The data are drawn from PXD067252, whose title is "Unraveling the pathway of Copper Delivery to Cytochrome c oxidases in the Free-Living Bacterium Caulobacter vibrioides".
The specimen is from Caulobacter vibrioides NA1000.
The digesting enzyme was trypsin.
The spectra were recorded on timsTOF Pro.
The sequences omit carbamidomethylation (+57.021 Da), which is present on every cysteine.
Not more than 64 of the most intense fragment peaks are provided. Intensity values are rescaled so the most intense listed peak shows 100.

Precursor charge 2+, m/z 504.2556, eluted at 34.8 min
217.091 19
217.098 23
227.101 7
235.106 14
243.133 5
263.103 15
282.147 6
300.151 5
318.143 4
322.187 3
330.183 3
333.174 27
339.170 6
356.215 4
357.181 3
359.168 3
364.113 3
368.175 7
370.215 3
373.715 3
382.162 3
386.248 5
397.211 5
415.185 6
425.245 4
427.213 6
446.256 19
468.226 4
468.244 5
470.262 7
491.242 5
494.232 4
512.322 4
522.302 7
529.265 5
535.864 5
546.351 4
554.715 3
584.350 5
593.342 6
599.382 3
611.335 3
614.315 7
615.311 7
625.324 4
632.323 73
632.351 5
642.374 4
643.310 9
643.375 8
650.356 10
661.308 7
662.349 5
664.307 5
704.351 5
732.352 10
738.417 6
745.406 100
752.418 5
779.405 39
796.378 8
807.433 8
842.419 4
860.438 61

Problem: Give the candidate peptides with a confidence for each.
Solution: FDIEGLGEK
Reliability: near certain, 99%

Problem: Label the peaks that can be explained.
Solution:
a2 235.106
int. IE 243.133
b2 263.103
y3 333.174
y4 446.256
y6-H2O 614.315
y6 632.323
b7 732.352
y7 745.406
y8-H2O 842.419
y8 860.438

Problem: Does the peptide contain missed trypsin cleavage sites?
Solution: None.

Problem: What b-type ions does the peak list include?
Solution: b2 and b7.

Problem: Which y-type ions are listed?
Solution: y3, y4, y6, y7 and y8.

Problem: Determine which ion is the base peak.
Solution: Assignment for m/z 745.406: y7, i.e. the last 7 residues (IEGLGEK), charge 1+.